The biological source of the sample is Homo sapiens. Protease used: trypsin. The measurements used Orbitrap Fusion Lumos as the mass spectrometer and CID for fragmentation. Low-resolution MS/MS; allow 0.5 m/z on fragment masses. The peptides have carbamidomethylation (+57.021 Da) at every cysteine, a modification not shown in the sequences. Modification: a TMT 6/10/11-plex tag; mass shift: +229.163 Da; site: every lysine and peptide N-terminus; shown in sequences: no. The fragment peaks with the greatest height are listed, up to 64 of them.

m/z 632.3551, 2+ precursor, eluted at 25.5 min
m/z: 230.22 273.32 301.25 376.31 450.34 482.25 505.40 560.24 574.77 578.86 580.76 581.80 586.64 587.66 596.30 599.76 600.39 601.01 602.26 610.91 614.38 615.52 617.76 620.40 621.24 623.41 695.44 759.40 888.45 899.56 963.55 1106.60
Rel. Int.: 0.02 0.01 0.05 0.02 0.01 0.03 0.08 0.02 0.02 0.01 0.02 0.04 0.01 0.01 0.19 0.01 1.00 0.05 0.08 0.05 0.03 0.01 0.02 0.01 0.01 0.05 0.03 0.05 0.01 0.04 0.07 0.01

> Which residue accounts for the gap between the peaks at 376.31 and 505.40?
The observed gap, 129.09, agrees with the residue mass of glutamate (E), 129.04.

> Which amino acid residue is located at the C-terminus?
The residue is lysine (K).

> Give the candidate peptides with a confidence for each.
1. APM(ox)VDEK (99%)

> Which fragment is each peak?
* 301.25 = b1
* 376.31 = y1
* 482.25 = y6(2+)
* 505.40 = y2
* 602.26 = y3-18
* 620.40 = y3
* 623.41 = precursor-18(2+)
* 759.40 = b5
* 888.45 = b6
* 963.55 = y6

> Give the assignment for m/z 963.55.
For m/z 963.55, the assignment is y6: the last 6 residues (PMVDEK), charge 1+.